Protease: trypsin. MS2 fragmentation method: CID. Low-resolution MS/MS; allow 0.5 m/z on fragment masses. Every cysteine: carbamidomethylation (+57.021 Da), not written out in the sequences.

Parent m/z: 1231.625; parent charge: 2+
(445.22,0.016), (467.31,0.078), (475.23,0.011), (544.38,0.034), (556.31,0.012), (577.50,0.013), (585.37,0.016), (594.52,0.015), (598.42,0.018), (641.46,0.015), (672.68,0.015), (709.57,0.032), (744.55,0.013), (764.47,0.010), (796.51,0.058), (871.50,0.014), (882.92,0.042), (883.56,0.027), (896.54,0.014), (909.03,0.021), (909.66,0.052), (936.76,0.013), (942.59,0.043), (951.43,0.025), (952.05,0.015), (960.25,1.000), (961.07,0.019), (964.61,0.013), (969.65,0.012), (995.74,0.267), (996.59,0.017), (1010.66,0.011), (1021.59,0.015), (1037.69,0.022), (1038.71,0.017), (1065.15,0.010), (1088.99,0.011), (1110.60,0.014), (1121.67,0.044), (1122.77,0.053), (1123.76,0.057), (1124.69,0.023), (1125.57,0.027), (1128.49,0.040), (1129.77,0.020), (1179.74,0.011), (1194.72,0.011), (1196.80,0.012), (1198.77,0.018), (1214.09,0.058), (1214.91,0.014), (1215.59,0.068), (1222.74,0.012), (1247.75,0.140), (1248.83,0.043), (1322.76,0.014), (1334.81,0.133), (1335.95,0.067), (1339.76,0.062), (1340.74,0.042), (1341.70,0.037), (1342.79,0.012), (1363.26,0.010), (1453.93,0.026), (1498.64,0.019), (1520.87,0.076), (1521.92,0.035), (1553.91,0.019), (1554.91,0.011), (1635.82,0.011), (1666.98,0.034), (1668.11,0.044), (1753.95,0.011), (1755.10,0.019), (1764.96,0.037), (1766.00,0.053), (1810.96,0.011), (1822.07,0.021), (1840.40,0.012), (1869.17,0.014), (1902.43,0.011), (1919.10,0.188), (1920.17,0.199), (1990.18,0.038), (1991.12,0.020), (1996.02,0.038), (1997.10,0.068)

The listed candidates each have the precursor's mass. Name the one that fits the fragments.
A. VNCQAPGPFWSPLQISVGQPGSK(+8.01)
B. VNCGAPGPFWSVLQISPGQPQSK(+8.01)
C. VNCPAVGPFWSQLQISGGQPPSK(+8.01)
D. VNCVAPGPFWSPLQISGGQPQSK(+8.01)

Choose D, VNCVAPGPFWSPLQISGGQPQSK(+8.01). Matching the b and y ions to the spectrum gives 4 for A, 4 for B, 14 for C and 27 for D.

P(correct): 99%
Ion assignments: 467.31 y4; 709.57 y7; 796.51 y8; 909.66 y9; 1037.69 y10; 1247.75 y12; 1334.81 y13; 1520.87 y14; 1764.96 y16; 1822.07 y17; 1919.10 y18; 960.25 y18^2; 1990.18 y19; 995.74 y19^2; 544.38 b5; 942.59 b9; 1128.49 b10; 1215.59 b11; 1666.98 b15; 1753.95 b16; 1810.96 b17; 1996.02 b19; 1038.71 y10 13C; 1248.83 y12 13C; 1335.95 y13 13C; 1521.92 y14 13C; 1920.17 y18 13C; 1991.12 y19 13C